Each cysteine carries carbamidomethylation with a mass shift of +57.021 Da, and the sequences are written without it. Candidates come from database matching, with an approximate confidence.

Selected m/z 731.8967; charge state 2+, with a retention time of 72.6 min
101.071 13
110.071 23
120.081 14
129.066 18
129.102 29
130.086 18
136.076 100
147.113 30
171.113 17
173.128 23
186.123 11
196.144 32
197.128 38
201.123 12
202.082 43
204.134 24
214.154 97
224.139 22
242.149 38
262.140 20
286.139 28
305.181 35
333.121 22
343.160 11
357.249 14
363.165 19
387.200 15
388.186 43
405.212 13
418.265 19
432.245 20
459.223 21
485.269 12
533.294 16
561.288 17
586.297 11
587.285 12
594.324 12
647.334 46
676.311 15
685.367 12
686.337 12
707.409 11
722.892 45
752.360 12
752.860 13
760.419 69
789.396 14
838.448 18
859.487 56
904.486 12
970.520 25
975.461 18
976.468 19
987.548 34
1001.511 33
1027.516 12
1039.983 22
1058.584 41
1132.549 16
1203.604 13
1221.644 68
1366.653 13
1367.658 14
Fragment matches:
m/z 147.11: y1 +K
m/z 204.13: y2 +G
m/z 305.18: y3 +T
m/z 418.27: y4 +L
m/z 533.29: y5 +D
m/z 647.33: y6 +N
m/z 760.42: y7 +I
m/z 859.49: y8 +V
m/z 987.55: y9 +Q
m/z 1058.58: y10 +A
m/z 1221.64: y11 +Y
m/z 242.15: b2 +QI
m/z 405.21: b3 +Y
m/z 129.10: y1-H2O
m/z 130.09: y1-NH3
m/z 186.12: y2-H2O
m/z 970.52: y9-NH3
m/z 485.27: y9-H2O^2
m/z 224.14: b2-H2O
m/z 387.20: b3-H2O
m/z 388.19: b3-NH3
m/z 459.22: b4-NH3
m/z 586.30: b5-H2O
m/z 587.29: b5-NH3
m/z 685.37: b6-H2O
m/z 1027.52: b9-H2O
m/z 101.07: a1
m/z 214.15: a2
m/z 722.89: precursor-H2O^2
m/z 343.16: int IND
m/z 363.17: int YAQ
m/z 136.08: immonium Y
Possible identities:
1. QIYAQVINDLTGK	99%
PTMs: none; Chemical formula: C65H107N17O21; Precursor error: -2.7 ppm; Share of listed intensity explained: 63%; Cleavages seen: 11 of 12; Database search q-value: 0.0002; Taxon: Segatella baroniae; Residues whose order the peaks leave open: Q1-I2
Another precursor seems to contribute: SNMMYMINGYIK, charge 2, m/z 732.83; its peaks: b2 202.08, b3 333.12, y5 594.32, y6 707.41, y7 838.45, y8 1001.51, y9 1132.55

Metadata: Sample organism: Segatella baroniae B14. Experimental condition: strain: B14; material: cells; medium: M2-B. Digest: trypsin. Spectra were acquired by HCD fragmentation; the instrument was Q Exactive HF.